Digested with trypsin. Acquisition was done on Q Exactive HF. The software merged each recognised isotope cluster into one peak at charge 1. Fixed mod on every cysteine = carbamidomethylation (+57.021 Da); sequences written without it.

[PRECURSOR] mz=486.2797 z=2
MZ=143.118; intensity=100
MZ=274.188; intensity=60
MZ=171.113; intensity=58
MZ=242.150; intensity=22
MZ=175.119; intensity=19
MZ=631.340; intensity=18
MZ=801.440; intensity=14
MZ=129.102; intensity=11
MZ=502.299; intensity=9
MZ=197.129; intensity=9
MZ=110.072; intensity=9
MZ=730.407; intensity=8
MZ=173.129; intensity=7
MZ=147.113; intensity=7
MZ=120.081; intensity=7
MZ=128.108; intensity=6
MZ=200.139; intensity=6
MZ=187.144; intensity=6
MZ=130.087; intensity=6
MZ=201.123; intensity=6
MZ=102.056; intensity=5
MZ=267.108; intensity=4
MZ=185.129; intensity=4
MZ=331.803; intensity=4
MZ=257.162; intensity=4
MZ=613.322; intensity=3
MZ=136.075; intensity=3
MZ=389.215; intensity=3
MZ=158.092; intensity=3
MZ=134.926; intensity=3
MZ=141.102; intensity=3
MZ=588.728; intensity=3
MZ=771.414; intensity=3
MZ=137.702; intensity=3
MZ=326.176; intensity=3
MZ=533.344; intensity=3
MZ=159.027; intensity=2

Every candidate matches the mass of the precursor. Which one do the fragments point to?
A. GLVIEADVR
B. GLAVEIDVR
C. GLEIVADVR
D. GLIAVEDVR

GLAVEIDVR, listed as B. Matches (b and y ions) = 5 for A, 9 for B, 5 for C and 5 for D.

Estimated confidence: almost certain
Labelled peaks:
imm(E) 102.056
a2 143.118
y1-NH3 158.092
b2 171.113
y1 175.119
int LA 185.129
b3 242.150
y2-NH3 257.162
y2 274.188
y3 389.215
y4 502.299
y5 631.340
y6 730.407
y7 801.440